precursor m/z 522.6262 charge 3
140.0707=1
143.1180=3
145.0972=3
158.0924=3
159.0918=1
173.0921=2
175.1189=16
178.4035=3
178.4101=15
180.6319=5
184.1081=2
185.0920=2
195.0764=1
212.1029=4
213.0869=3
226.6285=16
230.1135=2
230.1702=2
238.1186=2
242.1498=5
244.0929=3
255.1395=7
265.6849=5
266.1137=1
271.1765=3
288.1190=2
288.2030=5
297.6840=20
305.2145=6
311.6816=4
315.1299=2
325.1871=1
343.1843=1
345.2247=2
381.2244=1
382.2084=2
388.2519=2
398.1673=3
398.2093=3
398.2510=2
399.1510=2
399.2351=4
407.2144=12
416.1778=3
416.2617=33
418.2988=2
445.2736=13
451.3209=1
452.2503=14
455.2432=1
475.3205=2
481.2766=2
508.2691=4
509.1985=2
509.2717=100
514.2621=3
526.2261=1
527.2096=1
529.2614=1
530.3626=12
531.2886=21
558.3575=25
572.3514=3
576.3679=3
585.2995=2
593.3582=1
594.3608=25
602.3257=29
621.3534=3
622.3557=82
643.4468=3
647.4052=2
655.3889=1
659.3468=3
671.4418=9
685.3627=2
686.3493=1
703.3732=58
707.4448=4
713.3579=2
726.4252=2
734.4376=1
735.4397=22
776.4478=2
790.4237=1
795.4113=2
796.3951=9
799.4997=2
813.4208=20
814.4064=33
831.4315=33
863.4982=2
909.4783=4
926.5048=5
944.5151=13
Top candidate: [+304.2071]-M[+15.9949]GLIQTADQLR (very strong)
Modified residues: a TMTpro tag on the N-terminus and oxidation on M1 | Precursor mass error: +0.0 ppm | Cleavages seen: 10 of 10 | Taxon: Homo sapiens | Measured neutral mass: 1564.857 Da
Fragment assignments:
internal TA-CO 145.0972
y1-NH3 158.0924
internal TA 173.0921
y1 175.1189
internal QT-H2O 212.1029
internal QT 230.1135
internal IQ 242.1498
internal DQ 244.0929
y2-NH3 271.1765
internal TAD 288.1190
y2 288.2030
whole tag 305.2145
internal ADQ 315.1299
y6-H2O 2+ 343.1843
y3-H2O 398.2510
y3-NH3 399.2351
y7-H2O 2+ 407.2144
internal QTAD 416.1778
y3 416.2617
b2-CH4SO 445.2736
b1 452.2503
a2 481.2766
b2 509.2717
y4-NH3 514.2621
y4 531.2886
b3-CH4SO 558.3575
y5-NH3 585.2995
a3 594.3608
y5 602.3257
b3 622.3557
b4-CH4SO 671.4418
y6-H2O 685.3627
y6-NH3 686.3493
y6 703.3732
a4 707.4448
b4 735.4397
b5-CH4SO 799.4997
y7-H2O 813.4208
y7-NH3 814.4064
y7 831.4315
b5 863.4982
y8-H2O 926.5048
y8 944.5151

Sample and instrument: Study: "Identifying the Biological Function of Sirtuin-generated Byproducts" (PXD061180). Origin (species): Homo sapiens. Sample conditions: strain: HCT116; material: cell lysate; extract: soluble fraction after 48-58 °C heat gradient; multiplexed treatments: water control, O-acetyl-ADP-ribose, ADP-ribose, nicotinamide, NAD, AMP (1 mM each). Protein cleavage by trypsin. These are HCD spectra acquired on Orbitrap Fusion Lumos.